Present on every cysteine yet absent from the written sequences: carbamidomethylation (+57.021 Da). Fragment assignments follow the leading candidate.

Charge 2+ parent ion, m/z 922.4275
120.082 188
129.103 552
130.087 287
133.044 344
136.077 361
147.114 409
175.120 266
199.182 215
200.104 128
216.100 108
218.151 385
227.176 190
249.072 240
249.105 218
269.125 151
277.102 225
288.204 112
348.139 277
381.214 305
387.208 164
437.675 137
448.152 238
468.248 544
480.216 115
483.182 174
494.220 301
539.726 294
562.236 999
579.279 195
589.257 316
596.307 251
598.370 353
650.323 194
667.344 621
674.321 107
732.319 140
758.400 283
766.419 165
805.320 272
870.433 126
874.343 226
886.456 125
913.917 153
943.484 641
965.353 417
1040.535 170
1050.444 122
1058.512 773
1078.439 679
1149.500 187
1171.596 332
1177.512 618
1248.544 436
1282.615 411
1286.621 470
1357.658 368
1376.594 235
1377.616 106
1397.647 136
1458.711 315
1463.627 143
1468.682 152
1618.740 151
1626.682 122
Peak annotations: -
Putative IDs: unidentified
Observed mass: 1842.840 Da

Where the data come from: Biological source: Arabidopsis thaliana. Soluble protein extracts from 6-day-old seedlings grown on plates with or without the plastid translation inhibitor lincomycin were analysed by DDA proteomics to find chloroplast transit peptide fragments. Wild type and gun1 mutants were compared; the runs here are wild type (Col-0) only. Sample details: strain: Col-0; genotype: wild type; material: seedlings (cotyledons); treatment: lincomycin; time: 6 days after sowing; extract: soluble protein fraction. The protein sample was treated with trypsin for digestion. MS instrument: Q Exactive.